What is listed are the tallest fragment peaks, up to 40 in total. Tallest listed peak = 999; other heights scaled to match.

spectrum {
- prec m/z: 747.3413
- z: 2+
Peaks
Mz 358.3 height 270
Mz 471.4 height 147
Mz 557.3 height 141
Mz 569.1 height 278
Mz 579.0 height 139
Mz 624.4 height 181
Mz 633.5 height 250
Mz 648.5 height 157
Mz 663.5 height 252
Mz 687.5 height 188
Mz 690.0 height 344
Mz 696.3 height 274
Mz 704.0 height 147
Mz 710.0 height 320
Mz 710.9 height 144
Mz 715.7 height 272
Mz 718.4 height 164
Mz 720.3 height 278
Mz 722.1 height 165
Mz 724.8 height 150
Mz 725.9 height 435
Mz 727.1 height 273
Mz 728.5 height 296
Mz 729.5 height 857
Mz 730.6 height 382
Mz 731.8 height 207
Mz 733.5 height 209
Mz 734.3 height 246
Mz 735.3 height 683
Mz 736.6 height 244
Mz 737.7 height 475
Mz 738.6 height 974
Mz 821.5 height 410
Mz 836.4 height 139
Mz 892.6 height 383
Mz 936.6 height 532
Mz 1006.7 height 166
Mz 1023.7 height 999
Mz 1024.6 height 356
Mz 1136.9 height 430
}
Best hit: DLELSDSAYHSEK, probability 0.99
Elemental formula: C63H96N16O26
Precursor mass error: -0.1 ppm
Bonds covered: 7 of 12
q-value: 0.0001
Observed mass: 1492.668 Da
Annotated peaks:
1023.7,y9
738.6,parent-18^2
936.6,y8
821.5,y7
1024.6,y9 isotope
690.0,y12^2
569.1,y10^2
358.3,b3
663.5,y5
633.5,y11^2
624.4,y11-18^2
471.4,b4

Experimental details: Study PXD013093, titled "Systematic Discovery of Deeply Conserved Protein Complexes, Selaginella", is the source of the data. This sample is of Selaginella moellendorffii origin. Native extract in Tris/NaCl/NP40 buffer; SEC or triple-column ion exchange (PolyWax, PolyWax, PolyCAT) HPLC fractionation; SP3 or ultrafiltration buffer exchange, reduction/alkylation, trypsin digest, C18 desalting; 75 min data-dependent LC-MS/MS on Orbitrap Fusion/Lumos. Recorded for this sample: run type: fraction series; material: green tissue; extract: native protein extract, size exclusion chromatography; fraction: SEC fraction 26. The peptides result from digestion with trypsin. What were the spectra measured on? Orbitrap Fusion Lumos. The fragment scans are low resolution (about ±0.5 m/z).